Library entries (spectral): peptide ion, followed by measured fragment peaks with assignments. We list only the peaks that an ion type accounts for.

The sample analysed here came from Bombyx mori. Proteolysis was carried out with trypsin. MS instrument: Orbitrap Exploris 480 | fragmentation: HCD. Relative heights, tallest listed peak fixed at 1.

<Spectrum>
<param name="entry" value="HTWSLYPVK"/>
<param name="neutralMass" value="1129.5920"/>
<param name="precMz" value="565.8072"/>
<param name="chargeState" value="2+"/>
<mz>129.103 130.087 136.077 147.114 159.093 239.115 343.236 607.302 625.314 770.368 788.378</mz>
<intensity>0.718 0.581 0.742 1.000 0.495 0.253 0.415 0.192 0.170 0.228 0.203</intensity>
<ann>"y1-H2O" "y1-NH3" "immonium Y" "y1" "immonium W" "b2" "y3" "b5-H2O" "b5" "b6-H2O" "b6"</ann>
</Spectrum>
Certainty: confident, 99%

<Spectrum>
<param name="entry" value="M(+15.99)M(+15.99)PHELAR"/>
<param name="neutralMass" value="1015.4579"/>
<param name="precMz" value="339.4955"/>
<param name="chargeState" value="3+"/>
<mz>110.072 158.094 175.120 246.157 313.177 359.242 488.289</mz>
<intensity>1.000 0.050 0.303 0.077 0.054 0.060 0.089</intensity>
<ann>"immonium H" "y1-NH3" "y1" "y2" "y5^2" "y3" "y4"</ann>
</Spectrum>
Certainty: confident, 99%

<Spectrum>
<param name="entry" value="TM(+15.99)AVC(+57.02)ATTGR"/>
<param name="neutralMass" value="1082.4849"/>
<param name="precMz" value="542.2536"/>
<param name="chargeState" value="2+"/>
<mz>158.094 175.121 185.093 219.081 249.092 256.132 320.130 434.238 505.278 665.310 764.378 835.416</mz>
<intensity>0.110 0.386 0.269 0.063 0.517 0.101 0.403 0.127 0.212 0.812 0.454 1.000</intensity>
<ann>"y1-NH3" "y1" "b2-CH4SO" "M(+15.99)A internal" "b2" "b3-CH4SO" "b3" "y4" "y5" "y6" "y7" "y8"</ann>
</Spectrum>
Certainty: confident, 99%